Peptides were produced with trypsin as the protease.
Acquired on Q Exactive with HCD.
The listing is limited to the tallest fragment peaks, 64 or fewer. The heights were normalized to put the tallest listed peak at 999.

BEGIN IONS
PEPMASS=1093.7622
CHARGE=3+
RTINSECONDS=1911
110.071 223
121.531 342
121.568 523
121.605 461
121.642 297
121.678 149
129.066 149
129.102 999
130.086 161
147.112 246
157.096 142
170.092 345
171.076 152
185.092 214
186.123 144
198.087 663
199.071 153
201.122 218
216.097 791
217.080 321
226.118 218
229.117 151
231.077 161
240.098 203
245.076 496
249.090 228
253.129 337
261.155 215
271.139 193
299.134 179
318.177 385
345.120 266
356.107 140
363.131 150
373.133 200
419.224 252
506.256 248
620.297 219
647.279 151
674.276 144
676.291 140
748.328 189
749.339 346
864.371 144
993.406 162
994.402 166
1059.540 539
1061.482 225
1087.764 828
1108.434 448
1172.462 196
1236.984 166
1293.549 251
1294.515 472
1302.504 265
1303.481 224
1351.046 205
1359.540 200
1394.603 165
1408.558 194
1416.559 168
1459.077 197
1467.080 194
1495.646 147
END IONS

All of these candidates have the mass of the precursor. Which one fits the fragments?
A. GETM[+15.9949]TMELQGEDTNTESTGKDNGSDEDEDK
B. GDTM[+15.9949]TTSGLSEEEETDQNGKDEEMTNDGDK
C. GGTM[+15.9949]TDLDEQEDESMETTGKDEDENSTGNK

Candidate C. Matching the b and y ions to the spectrum gives 1 for A, 1 for B and 23 for C.

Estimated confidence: 99%
Fragment ions: 129.10 = y1-H2O, 130.09 = y1-NH3, 147.11 = y1, 186.12 = int. GK, 198.09 = b3-H2O, 199.07 = int. TD-H2O, 201.12 = int. DL-CO, 216.10 = b3, 217.08 = int. TD, 229.12 = int. DL, 231.08 = int. TM[+15.9949]-H2O, 245.08 = int. DE, 249.09 = int. TM[+15.9949], 261.16 = y2, 299.13 = b4-CH4SO, 318.18 = y3, 345.12 = b4-H2O, 363.13 = b4, 373.13 = int. DEQ, 419.22 = y4, 506.26 = y5, 620.30 = y6, 647.28 = y12 2+, 674.28 = b7-H2O, 748.33 = y14 2+, 749.34 = y7, 864.37 = y8, 993.41 = y9, 994.40 = y9 M+1, 1087.76 = p-H2O 3+, 1108.43 = y10, 1172.46 = y21 2+, 1236.98 = y22 2+, 1293.55 = y12, 1294.52 = y23 2+, 1351.05 = y24 2+, 1394.60 = y13, 1408.56 = y25 2+, 1459.08 = y26 2+, 1495.65 = y14